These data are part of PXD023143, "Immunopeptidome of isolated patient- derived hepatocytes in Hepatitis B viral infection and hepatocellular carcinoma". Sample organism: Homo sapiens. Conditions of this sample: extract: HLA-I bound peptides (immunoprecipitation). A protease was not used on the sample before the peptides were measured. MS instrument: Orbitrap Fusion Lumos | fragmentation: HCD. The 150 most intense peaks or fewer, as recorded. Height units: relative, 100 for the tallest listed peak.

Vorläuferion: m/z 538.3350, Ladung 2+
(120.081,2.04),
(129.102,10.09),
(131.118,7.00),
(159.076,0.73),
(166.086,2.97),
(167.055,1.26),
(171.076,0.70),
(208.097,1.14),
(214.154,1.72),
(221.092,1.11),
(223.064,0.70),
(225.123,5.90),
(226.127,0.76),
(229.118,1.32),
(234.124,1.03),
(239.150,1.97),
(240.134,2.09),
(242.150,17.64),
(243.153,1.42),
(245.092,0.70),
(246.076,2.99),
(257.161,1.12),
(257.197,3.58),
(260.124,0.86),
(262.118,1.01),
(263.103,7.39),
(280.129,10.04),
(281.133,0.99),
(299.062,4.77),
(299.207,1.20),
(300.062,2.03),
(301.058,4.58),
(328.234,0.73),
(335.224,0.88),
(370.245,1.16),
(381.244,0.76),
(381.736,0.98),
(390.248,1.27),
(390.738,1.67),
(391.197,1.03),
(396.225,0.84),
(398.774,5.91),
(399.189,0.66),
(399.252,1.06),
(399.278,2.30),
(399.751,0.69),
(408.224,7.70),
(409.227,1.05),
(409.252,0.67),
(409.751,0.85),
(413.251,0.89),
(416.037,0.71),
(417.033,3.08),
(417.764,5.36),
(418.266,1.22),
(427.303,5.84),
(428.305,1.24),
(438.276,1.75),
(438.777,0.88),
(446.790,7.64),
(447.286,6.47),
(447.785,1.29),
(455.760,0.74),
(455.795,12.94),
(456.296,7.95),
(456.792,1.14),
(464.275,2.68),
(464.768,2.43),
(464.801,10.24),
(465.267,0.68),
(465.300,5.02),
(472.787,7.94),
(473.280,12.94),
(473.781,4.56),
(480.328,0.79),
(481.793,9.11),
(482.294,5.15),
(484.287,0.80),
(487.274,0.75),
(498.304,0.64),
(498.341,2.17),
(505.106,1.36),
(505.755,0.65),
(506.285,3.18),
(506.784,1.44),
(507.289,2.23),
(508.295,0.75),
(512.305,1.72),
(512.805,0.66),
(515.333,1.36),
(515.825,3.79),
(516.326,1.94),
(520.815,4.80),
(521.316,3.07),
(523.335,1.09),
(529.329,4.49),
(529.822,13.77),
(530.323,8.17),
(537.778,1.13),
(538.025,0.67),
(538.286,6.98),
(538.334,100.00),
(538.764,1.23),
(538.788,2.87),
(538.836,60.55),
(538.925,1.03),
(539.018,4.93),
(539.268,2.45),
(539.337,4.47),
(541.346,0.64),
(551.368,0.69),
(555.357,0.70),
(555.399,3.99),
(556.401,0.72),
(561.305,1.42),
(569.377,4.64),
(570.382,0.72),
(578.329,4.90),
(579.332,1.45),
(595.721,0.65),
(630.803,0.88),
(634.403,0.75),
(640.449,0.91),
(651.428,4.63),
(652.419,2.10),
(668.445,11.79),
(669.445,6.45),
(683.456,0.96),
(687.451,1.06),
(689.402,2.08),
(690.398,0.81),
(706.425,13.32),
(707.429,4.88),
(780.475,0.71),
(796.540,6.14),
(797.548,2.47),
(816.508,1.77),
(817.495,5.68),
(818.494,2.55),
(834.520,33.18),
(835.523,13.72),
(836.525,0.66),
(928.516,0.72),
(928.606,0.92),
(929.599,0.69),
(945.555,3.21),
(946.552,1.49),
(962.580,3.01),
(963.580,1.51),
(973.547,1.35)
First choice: IQKKAVKNF
Confidence: 0.99
Other contenders: none
Molecular formula: C50H86N14O12
Mass error: +0.4 ppm
Matched intensity: 74%
Neutral mass: 1074.655 Da
Order not fixed by the main ion series: none
Labelled peaks: 166.086 y1; 280.129 y2; 408.224 y3; 578.329 y5; 706.425 y6; 834.520 y7; 417.764 y7 2+; 962.580 y8; 481.793 y8 2+; 242.150 b2; 370.245 b3; 498.341 b4; 569.377 b5; 668.445 b6; 796.540 b7; 398.774 b7 2+; 455.795 b8 2+; 262.118 y2-H2O; 263.103 y2-NH3; 391.197 y3-NH3; 561.305 y5-NH3; 689.402 y6-NH3; 817.495 y7-NH3; 409.252 y7-NH3 2+; 945.555 y8-NH3; 473.280 y8-NH3 2+; 225.123 b2-NH3; 480.328 b4-H2O; 551.368 b5-H2O; 446.790 b8-H2O 2+; 447.286 b8-NH3 2+; 214.154 a2; 640.449 a6; 529.329 precursor-H2O 2+; 529.822 precursor-NH3 2+; 538.334 precursor 2+; 257.161 internal QK; 257.197 internal KK; 299.207 internal KAV; 328.234 internal KKA; 413.251 internal AVKN; 427.303 internal KKAV; 456.296 internal QKKA; 120.081 imm(F); 226.127 b2-NH3 M+1; 243.153 b2 M+1; 281.133 y2 M+1; 399.278 b7 2+ M+1; 409.227 y3 M+1; 418.266 y7 2+ M+1; 428.305 internal KKAV M+1; 447.785 b8-NH3 2+ M+1; 473.781 y8-NH3 2+ M+1; 482.294 y8 2+ M+1; 530.323 precursor-NH3 2+ M+1; 538.836 precursor 2+ M+1; 570.382 b5 M+1; 579.332 y5 M+1; 669.445 b6 M+1; 707.429 y6 M+1; 797.548 b7 M+1; 818.494 y7-NH3 M+1; 835.523 y7 M+1; 836.525 y7 M+2; 946.552 y8-NH3 M+1; 963.580 y8 M+1